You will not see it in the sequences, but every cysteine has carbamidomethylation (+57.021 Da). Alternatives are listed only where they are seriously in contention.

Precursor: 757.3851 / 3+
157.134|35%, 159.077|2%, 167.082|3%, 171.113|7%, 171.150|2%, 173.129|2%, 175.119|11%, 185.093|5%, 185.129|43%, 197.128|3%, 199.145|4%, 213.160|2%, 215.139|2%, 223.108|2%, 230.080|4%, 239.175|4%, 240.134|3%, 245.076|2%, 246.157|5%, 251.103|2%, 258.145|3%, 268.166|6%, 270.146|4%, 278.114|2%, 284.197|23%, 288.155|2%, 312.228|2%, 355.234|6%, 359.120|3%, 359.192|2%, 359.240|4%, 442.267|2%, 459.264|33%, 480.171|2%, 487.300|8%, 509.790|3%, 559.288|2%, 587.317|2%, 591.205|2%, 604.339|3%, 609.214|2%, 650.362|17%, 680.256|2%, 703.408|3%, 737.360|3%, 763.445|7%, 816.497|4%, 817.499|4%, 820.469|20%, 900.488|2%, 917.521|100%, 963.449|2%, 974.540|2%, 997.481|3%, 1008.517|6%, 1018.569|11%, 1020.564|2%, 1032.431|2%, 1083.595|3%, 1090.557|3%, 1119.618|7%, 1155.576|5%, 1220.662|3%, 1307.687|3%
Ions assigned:
175.119 → y1 +R
246.157 → y2 +A
359.240 → y3 +L
487.300 → y4 +Q
650.362 → y5 +Y
763.445 → y6 +L
820.469 → y7 +G
917.521 → y8 +P
459.264 → y8(2+)
1018.569 → y9 +T
509.790 → y9(2+)
1119.618 → y10 +T
1220.662 → y11 +T
1307.687 → y12 +S
185.129 → b2 +AI
284.197 → b3 +V
355.234 → b4 +A
442.267 → b5 +S
963.449 → b9
900.488 → y8-17
587.317 → b6-18
157.134 → a2
159.077 → internal-AS
171.113 → internal-VA
213.160 → internal-IV
223.108 → internal-SY-28
230.080 → internal-ND
240.134 → internal-VAS-18
245.076 → internal-DE
251.103 → internal-SY
258.145 → internal-VAS
268.166 → internal-PGL
278.114 → internal-YN
359.120 → internal-NDE
480.171 → internal-SYND
559.288 → internal-PGLYQ
Candidates, best first:
1) AIVASYNDESTTTPGLYQLAR | 0.99
Chemical formula: C99H156N26O35
Precursor error: +4.8 ppm
Bond coverage: 16 of 20
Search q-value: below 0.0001
Protein match: Uncharacterized protein (MXAN_4685, Q1D3C2)
Species: Myxococcus xanthus
Order not shown by the fragments: A1-I2, Y6-E9

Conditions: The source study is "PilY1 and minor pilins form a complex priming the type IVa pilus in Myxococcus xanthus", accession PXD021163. The sample under study is from Myxococcus xanthus DK 1622. The study asks how PilY1 and four minor pilins contribute to type IVa pilus extension in Myxococcus xanthus. Label-free proteomics was used on whole-cell extracts of cells grown on CTT agar and on pull-downs of tagged PilY1.3 or PilW3 against tagged GFP controls, to find interaction partners within the pilus machine. The sample: strain: DK1622 derivative. Proteins were subjected to digestion with trypsin. Source instrument: Q Exactive.